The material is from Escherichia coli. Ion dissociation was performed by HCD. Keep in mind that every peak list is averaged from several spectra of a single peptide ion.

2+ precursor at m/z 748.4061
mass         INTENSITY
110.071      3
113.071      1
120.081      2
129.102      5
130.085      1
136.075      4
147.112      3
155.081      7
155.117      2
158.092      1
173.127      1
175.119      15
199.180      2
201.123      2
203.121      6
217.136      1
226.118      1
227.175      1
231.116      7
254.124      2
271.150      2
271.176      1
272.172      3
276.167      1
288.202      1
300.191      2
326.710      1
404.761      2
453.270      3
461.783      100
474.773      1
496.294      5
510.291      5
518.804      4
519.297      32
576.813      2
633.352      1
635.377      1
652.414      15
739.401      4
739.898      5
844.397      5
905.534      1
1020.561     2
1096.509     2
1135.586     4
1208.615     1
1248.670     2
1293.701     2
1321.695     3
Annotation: y1-17 158.092, y1 175.119, a2 203.121, b2 231.116, NR internal 271.150, y2-17 271.176, y2 288.202, y6(2+) 326.710, y7(2+) 404.761, y8-17(2+) 453.270, y8(2+) 461.783, y9(2+) 519.297, y10(2+) 576.813, y11(2+) 633.352, y6 652.414, parent-18(2+) 739.401, parent-17(2+) 739.898, b7 844.397, y8-17 905.534, y9-17 1020.561, y10-17 1135.586, b11 1208.615, y11-17 1248.670, a12 1293.701, b12 1321.695
Sequence: VMIDN[+0.9840]NRPPAVLR - secure
Modifications: deamidation on N5 | Protein match: Fructose-bisphosphate aldolase class 1 (fbaB, P0A991) | Taxon: Escherichia coli | Order not shown by the fragments: V1-M2, P8-V11